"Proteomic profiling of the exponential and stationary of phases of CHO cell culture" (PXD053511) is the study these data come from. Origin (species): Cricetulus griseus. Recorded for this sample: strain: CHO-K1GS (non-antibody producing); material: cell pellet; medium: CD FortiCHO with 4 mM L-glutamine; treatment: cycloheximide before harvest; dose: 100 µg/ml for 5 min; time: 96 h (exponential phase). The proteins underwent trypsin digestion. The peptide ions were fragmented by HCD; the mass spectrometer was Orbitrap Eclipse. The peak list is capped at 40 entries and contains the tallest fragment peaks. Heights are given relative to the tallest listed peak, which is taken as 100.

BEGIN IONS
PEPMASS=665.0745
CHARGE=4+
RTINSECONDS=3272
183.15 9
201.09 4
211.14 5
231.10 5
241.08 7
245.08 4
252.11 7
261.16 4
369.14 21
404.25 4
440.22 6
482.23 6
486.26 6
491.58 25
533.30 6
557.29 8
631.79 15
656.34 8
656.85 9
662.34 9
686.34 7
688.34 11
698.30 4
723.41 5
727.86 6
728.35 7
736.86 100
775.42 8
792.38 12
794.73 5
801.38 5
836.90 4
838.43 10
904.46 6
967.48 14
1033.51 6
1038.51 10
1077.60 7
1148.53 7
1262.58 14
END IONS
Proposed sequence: EEQLKIDEAEPLNDEELEEKEK
ID confidence: 99%
Modifications: none
Calculated monoisotopic mass: 2656.2603 Da
Share of listed intensity explained: 87%
Precursor neutral mass: 2656.269 Da
Order taken from the database: E1-E8, K20-K22
Ions assigned:
- y12^2, 736.86
- y12^3, 491.58
- b3-H2O, 369.14
- y10^2, 631.79
- b8-H2O, 967.48
- y10, 1262.58
- y13-H2O^2, 792.38
- y11^2, 688.34
- b9-H2O, 1038.51
- b7-H2O, 838.43
- int(PL-CO), 183.15
- y5, 662.34
- y6, 775.42
- y12-NH3^2, 728.35
- y9, 1148.53
- b2-H2O, 241.08
- b4-H2O, 482.23
- y7, 904.46
- y12-H2O^2, 727.86
- y8, 1033.51
- int(KIDE), 486.26
- y4, 533.30
- int(PLND), 440.22
- y13^2, 801.38
- a2, 231.10
- int(PL), 211.14
- b6-H2O, 723.41
- y3, 404.25
- y14^2, 836.90
- int(PLNDEE), 698.30
- int(EA), 201.09
- int(DE), 245.08